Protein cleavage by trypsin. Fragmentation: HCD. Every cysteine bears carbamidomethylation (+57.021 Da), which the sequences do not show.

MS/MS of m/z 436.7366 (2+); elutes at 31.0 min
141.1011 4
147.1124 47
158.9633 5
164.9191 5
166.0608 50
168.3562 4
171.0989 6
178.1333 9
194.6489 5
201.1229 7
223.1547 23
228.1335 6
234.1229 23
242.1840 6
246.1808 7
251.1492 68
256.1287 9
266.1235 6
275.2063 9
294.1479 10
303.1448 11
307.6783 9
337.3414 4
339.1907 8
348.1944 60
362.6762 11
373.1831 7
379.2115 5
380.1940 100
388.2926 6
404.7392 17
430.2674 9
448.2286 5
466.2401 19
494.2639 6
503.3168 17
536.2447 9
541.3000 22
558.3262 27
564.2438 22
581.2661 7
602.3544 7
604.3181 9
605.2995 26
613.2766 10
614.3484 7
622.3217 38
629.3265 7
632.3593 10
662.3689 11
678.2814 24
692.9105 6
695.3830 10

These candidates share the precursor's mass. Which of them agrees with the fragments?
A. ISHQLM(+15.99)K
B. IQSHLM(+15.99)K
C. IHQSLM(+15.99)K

C: IHQSLM(+15.99)K. Matched b and y ions: 5 for A, 4 for B and 8 for C.

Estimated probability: 0.99
Peak identities: y1 +K = 147.11 | y2 +M(+15.99) = 294.15 | y4 +SL = 494.26 | y5 +Q = 622.32 | y6++ +H = 380.19 | b2 +IH = 251.15 | b3 +Q = 379.21 | b4 +S = 466.24 | y4-CH4SO = 430.27 | y5-CH4SO = 558.33 | y5-NH3 = 605.30 | y6-CH4SO = 695.38 | y6-CH4SO++ = 348.19 | b4-H2O = 448.23 | a2 = 223.15 | p-CH4SO++ = 404.74 | int(SL) = 201.12 | int(HQ) = 266.12